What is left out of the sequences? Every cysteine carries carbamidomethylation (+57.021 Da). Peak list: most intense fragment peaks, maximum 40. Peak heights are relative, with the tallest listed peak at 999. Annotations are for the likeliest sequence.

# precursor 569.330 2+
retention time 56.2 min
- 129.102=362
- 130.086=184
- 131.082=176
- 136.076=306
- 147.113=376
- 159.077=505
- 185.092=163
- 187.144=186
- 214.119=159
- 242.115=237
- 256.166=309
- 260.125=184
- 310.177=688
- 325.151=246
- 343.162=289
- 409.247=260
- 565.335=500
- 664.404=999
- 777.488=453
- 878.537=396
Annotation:
129.102: y1-H2O
130.086: y1-NH3
131.082: a2
136.076: imm Y
147.113: y1
159.077: b2
242.115: b3-H2O
256.166: int VGV
260.125: b3
310.177: y2
343.162: b4-H2O
409.247: y3
565.335: y5
664.404: y6
777.488: y7
878.537: y8
Suggested sequence: TGTTIVGVVYK (very high)
Calculated mass: 1136.6441 Da | Intensity explained: 89% | Backbone bonds with an ion: 8 of 10 | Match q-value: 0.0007 | Neutral mass: 1136.645 Da | Residues whose order the peaks leave open: T1-G2, G7-V8

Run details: Sample conditions: organism: Blastocrithidia nonstop; strain: p57; material: cells; extract: tryptic peptides (FASP). Digestion was done with trypsin. The peptide ions were fragmented by HCD; the mass spectrometer was LTQ Orbitrap Elite.